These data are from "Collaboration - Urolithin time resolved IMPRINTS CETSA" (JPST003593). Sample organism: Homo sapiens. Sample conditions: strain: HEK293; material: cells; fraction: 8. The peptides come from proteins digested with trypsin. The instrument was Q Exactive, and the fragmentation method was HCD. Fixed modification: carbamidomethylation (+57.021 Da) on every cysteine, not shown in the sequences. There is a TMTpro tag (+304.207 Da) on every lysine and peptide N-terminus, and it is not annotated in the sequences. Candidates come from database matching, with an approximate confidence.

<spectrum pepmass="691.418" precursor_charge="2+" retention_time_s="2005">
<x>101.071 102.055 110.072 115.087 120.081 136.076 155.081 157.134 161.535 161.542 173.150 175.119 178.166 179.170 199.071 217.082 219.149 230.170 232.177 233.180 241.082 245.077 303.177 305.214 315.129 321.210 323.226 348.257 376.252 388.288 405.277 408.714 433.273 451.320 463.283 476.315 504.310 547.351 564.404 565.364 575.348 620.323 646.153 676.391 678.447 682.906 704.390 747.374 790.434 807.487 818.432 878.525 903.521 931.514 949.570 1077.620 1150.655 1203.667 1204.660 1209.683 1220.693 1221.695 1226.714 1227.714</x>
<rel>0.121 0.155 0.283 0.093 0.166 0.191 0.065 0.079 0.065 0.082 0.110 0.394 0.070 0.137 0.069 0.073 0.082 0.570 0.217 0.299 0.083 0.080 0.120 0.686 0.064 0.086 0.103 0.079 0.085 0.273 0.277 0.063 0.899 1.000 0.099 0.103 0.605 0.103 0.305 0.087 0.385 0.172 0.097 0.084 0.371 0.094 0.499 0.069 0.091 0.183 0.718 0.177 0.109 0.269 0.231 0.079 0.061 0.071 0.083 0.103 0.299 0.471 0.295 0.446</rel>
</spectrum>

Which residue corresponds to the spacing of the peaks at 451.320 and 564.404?
Taking the difference yields 113.084, in agreement with leucine or isoleucine (L/I), residue mass 113.084.

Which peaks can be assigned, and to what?
451.320: y1
564.404: y2
678.447: y3
807.487: y4
878.525: y5
949.570: y6
433.273: b1
504.310: b2
575.348: b3
704.390: b4
818.432: b5
931.514: b6
405.277: a1
476.315: a2
547.351: a3
676.391: a4
790.434: a5
903.521: a6
682.906: p-NH3++
315.129: internal-AEN
101.071: immonium Q
102.055: immonium E
305.214: tag ion

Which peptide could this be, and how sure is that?
QAAENIK - near certain

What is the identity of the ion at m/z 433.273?
m/z 433.273 is assigned as b1, that is, the first residue (Q), charge 1+.

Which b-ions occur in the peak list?
b1, b2, b3, b4, b5 and b6.

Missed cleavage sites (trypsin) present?
No site was missed.

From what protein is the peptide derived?
Acyl-protein thioesterase 1 (LYPLA1, O75608), residues 91 to 97.